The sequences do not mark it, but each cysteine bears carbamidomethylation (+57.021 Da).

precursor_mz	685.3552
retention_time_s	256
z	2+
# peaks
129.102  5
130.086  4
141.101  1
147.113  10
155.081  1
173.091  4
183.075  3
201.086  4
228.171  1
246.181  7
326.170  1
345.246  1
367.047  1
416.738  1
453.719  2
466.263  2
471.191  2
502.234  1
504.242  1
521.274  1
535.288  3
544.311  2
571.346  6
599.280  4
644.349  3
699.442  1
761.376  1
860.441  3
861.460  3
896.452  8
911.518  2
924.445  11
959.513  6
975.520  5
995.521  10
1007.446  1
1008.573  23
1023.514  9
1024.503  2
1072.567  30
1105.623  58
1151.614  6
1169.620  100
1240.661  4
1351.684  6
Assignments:
147.113 y1
246.181 y2
345.246 y3
571.346 y5
699.442 y6
975.520 y8
1072.567 y9
1169.620 y10
1240.661 y11
201.086 b2
129.102 y1-18
130.086 y1-17
228.171 y2-18
911.518 y8-64
1008.573 y9-64
1105.623 y10-64
1151.614 y10-18
183.075 b2-18
1007.446 b9-18
173.091 a2
326.170 internal PEV
471.191 internal PPM[+15.9949]E
502.234 internal PM[+15.9949]EK
Proposed peptide: EAPPM[+15.9949]EKPEVVK [very strong]
Mods: oxidation on M5
Mass error: -0.0 ppm
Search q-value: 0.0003
Residues the ladder does not order: M5-E6, P8-E9

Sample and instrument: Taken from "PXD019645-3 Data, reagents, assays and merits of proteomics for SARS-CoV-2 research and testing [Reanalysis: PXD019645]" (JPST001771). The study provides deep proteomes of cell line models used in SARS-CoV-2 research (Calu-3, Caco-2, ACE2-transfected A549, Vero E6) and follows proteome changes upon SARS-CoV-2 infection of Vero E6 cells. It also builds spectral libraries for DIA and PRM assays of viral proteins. Sample details: material: cells. For digestion, trypsin was used. The measurements were made on Orbitrap Fusion Lumos.